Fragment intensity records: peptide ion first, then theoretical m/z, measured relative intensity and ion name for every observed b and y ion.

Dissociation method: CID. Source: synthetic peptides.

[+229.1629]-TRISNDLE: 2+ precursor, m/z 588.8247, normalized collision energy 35
401.2426,5 b5++
423.7194,5 y7++
458.7561,100 b6++
487.3190,2 b2+
515.2982,26 b7++
801.4780,1 b5+
916.5049,2 b6+
1029.5890,1 b7+

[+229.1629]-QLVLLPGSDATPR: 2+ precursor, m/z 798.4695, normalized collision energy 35
272.1717,2 y2+
358.2288,25 b1+
400.6985,7 y8++
444.2565,34 y4+
471.3128,31 b2+
570.3813,49 b3+
683.4653,100 b4+
703.3369,4 y7+
913.4738,26 y9+
950.6236,1 b7+
1026.5579,41 y10+
1125.6262,23 y11+
1152.6826,25 b9+
1223.7197,2 b10+
1238.7103,21 y12+
1324.7673,4 b11+

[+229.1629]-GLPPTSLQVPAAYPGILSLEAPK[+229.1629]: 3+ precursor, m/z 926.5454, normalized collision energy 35
376.2757,19 y1+
400.2757,6 b2+
473.3285,100 y2+
493.8078,1 y7++
497.3285,3 b3+
544.3656,21 y3+
550.3499,3 y8++
627.3870,13 y10++
673.4082,28 y4+
695.4290,10 b5+
708.9186,6 y11++
744.4372,6 y12++
782.4610,10 b6+
786.4922,12 y5+
828.4821,31 y14++
873.5243,24 y6+
878.0164,10 y15++
895.5450,22 b7+
942.0456,3 y16++
986.6083,13 y7+
998.5876,6 y17++
1023.6036,13 b8+
1042.1036,7 y18++
1092.6276,4 y19++
1099.6924,3 y8+
1122.6720,69 b9+
1156.7139,4 y9+
1189.6803,3 y21++
1219.7247,3 b10+
1246.2223,3 y22++
1253.7666,19 y10+
1290.7620,4 b11+
1361.7991,15 b12+
1416.8300,4 y11+
1524.8623,36 b13+
1655.9570,4 y14+
1792.0206,1 b16+

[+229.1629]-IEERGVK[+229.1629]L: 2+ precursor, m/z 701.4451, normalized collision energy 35
343.2543,5 b1+
401.2790,8 y5++
457.2689,2 b6++
465.8003,21 y6++
472.2969,16 b2+
489.3598,6 y2+
530.3217,1 y7++
588.4282,3 y3+
601.3395,11 b3+
635.8978,47 b7++
645.4497,100 y4+
757.4406,7 b4+
801.5508,11 y5+
814.4620,1 b5+
913.5305,5 b6+
930.5934,13 y6+
1059.6360,6 y7+

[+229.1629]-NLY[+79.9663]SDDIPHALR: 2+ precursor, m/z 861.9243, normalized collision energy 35
288.2030,1 y2+
344.2131,5 b1+
359.2401,3 y3+
457.2972,3 b2+
496.2990,1 y4+
593.3518,34 y5+
633.7794,3 y10++
682.8079,2 b9++
690.3214,2 y11++
700.3268,4 b3+
706.4359,62 y6+
718.3265,3 b10++
774.8685,6 b11++
787.3589,4 b4+
821.4628,100 y7+
902.3858,22 b5+
936.4897,2 y8+
1017.4128,58 b6+
1023.5218,3 y9+
1130.4968,23 b7+
1266.5514,5 y10+
1364.6085,3 b9+
1379.6355,4 y11+
1435.6456,1 b10+
1548.7297,5 b11+

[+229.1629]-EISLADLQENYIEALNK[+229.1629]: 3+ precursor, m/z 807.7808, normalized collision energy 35
359.2128,5 b1+
376.2757,32 y1+
472.2969,19 b2+
490.3187,100 y2+
559.3289,5 b3+
597.3400,5 y8++
603.4027,54 y3+
661.8613,3 y9++
672.4130,14 b4+
674.4398,41 y4+
725.8906,5 y10++
743.4501,22 b5+
782.4326,3 y11++
858.4770,19 b6+
875.4647,11 y13++
916.5665,27 y6+
971.5611,35 b7+
1079.6299,8 y7+
1099.6196,22 b8+
1193.6727,3 y8+
1228.6622,11 b9+
1342.7052,8 b10+
1505.7686,11 b11+
1618.8525,3 b12+